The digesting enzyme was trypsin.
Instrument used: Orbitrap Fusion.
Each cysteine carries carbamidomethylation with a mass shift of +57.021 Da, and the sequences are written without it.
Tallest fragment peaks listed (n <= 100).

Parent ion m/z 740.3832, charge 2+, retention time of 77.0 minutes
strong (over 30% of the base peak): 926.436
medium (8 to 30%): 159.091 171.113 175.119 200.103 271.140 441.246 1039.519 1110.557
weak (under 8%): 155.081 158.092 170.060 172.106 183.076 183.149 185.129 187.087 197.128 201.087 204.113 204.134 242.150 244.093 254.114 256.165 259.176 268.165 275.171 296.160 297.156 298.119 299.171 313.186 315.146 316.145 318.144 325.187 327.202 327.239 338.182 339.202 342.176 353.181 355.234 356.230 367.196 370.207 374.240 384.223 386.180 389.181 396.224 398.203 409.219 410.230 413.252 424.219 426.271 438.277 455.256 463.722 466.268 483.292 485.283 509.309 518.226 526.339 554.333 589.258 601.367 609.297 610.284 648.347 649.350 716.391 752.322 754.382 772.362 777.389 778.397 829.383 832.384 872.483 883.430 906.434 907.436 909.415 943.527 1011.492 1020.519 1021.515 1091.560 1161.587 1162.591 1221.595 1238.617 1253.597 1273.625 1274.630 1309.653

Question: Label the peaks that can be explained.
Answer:
- int(PG), 155.081
- y1-NH3, 158.092
- b2, 171.113
- int(AQ-CO), 172.106
- y1, 175.119
- int(AE-H2O), 183.076
- int(AL), 185.129
- int(AQ), 200.103
- int(AE), 201.087
- b3, 242.150
- int(LPG), 268.165
- int(AQA), 271.140
- int(VAQ), 299.171
- int(QAL), 313.186
- int(PGY), 318.144
- y2, 338.182
- int(ALPG), 339.202
- b4-NH3, 353.181
- b4, 370.207
- int(AQAL), 384.223
- int(PGYA), 389.181
- y3, 409.219
- a5, 413.252
- b5-NH3, 424.219
- b5, 441.246
- y8^2, 463.722
- int(PGYAE), 518.226
- a6, 526.339
- b6, 554.333
- int(PGYAEA), 589.258
- y5, 609.297
- y6, 772.362
- y7, 829.383
- y8-NH3, 909.415
- y8, 926.436
- y9-H2O, 1021.515
- y9, 1039.519
- y10, 1110.557
- y11-NH3, 1221.595
- y11, 1238.617
- y12, 1309.653

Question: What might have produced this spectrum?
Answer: AVAQALPGYAEAYR (99%)

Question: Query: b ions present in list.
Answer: b2, b3, b4, b5 and b6.

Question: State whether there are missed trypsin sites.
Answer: None present.

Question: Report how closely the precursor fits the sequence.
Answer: The calculated m/z equals 740.3832; accordingly, the error equals 0.0 ppm.